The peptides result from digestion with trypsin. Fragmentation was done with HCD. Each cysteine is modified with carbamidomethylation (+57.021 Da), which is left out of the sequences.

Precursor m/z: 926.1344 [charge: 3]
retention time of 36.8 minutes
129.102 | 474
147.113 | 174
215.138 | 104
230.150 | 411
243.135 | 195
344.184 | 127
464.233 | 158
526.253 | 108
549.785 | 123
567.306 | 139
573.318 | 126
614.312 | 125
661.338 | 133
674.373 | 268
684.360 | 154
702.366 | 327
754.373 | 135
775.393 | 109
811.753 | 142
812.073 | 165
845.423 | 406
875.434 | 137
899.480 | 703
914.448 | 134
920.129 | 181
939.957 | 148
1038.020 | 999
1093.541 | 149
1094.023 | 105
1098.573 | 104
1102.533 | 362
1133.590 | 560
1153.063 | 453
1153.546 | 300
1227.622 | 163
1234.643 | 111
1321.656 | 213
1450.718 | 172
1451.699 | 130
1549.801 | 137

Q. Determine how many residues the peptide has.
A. The peptide has 25 residues.

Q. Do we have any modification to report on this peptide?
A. Modifications to report: none.

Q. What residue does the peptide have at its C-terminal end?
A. That is lysine (K).

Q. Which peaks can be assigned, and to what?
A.
147.113  y1
464.233  y4
674.373  y6
899.480  y8
1133.590  y10
567.306  y10²⁺
1234.643  y11
1321.656  y12
661.338  y12²⁺
1450.718  y13
1549.801  y14
775.393  y14²⁺
875.434  y16²⁺
939.957  y17²⁺
1038.020  y19²⁺
1102.533  y20²⁺
1153.063  y21²⁺
845.423  y23³⁺
243.135  b2
344.184  b3
573.318  b5
702.366  b6
1098.573  b10
549.785  b10²⁺
1227.622  b11
614.312  b11²⁺
129.102  y1-H2O
1093.541  y20-H2O²⁺
1094.023  y20-NH3²⁺
684.360  b6-H2O
215.138  a2
920.129  parent-H2O³⁺
230.150  TK internal
526.253  PVEAE internal

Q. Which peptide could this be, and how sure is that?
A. {"LETKTEPVEAEVESTPHPQPLSTEK": "99%"}